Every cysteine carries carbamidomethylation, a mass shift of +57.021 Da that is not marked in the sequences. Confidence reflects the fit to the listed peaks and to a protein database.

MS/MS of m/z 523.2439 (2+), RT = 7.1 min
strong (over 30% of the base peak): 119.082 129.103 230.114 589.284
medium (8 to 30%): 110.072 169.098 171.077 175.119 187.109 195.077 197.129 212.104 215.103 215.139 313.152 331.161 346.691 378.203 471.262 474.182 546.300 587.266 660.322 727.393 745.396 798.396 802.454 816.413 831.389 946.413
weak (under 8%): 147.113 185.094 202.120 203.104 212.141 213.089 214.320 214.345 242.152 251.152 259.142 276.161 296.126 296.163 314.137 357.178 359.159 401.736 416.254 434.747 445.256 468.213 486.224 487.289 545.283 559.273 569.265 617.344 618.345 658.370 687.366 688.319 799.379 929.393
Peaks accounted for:
ion	m/z
y1	147.113
y5	589.284
y6	660.322
y8	831.389
y9	946.413
b2	215.103
y1-H2O	129.103
y9-NH3	929.393
a2	187.109
Top candidate: VDGNAPSEEK
Confidence in the match: confident, 99%
Modified residues: none; Elemental formula: C42H68N12O19; Mass error: +0.8 ppm; Explained intensity: 31%; Protein's organism: Danio rerio; Measured neutral mass: 1044.473 Da; Order not shown by the fragments: G3-N4, P6-E9

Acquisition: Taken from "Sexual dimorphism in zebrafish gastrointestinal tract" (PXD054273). This one is from Danio rerio. Enzyme used for proteolysis: trypsin. MS/MS on Q Exactive HF, fragmentation by HCD.